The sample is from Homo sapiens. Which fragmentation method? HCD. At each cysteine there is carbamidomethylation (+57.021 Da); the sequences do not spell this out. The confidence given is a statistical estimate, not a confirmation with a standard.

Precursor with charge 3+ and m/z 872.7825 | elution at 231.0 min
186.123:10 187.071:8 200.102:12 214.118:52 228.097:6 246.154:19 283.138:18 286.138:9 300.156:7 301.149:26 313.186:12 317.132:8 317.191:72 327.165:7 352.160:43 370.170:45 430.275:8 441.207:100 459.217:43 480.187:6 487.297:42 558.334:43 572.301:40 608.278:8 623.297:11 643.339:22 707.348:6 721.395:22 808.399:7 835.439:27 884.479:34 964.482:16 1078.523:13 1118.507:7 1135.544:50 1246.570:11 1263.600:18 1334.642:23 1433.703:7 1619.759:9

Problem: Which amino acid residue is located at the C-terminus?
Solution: The residue is arginine (R).

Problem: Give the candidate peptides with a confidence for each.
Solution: [Carbamyl]-AVSSAIAQLLGEVAQGNENYAGIAAR [very high, 99%]

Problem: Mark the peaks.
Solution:
246.154	y2
317.191	y3
430.275	y4
487.297	y5
558.334	y6
721.395	y7
835.439	y8
964.482	y9
1078.523	y10
1135.544	y11
1263.600	y12
1334.642	y13
1433.703	y14
1619.759	y16
214.118	b2
301.149	b3
459.217	b5
572.301	b6
643.339	b7
884.479	b9
1118.507	y11-NH3
1246.570	y12-NH3
623.297	y12-H2O²⁺
283.138	b3-H2O
370.170	b4-H2O
441.207	b5-H2O
186.123	a2
187.071	internal GE
200.102	internal AQ
286.138	internal GEV
300.156	internal LGE
313.186	internal IAQ